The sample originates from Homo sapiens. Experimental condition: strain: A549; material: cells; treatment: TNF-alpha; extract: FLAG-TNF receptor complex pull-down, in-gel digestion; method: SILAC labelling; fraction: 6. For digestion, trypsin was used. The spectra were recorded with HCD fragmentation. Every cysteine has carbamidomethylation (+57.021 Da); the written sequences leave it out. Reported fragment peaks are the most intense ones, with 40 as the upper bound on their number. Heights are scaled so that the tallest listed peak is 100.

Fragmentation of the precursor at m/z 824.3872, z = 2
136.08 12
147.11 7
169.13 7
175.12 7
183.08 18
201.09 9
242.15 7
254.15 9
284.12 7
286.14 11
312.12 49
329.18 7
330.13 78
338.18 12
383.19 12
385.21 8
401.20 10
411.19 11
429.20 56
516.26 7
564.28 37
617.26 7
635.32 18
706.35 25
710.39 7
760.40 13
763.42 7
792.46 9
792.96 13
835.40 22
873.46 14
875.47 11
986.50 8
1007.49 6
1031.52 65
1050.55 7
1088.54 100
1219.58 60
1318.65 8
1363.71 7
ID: (ac)-ASEVMGPVEAAPEYR - 99%
Formula: C71H110N18O25S
Mass error: -0.7 ppm
Share of listed intensity explained: 80%
Bond coverage: 11 of 14
Measured neutral mass: 1646.760 Da
Order not shown by the fragments: A1-S2, P7-V8, P12-E13
Ions assigned: immonium Y (136.08); y1 (175.12); b2-H2O (183.08); b2 (201.09); int. GPV (254.15); b3-H2O (312.12); b3 (330.13); y2 (338.18); int. GPVE (383.19); a4 (401.20); b4-H2O (411.19); b4 (429.20); y9++ (516.26); y4 (564.28); b6 (617.26); y5 (635.32); y6 (706.35); y7 (835.40); y9 (1031.52); y10 (1088.54); y11 (1219.58); y12 (1318.65)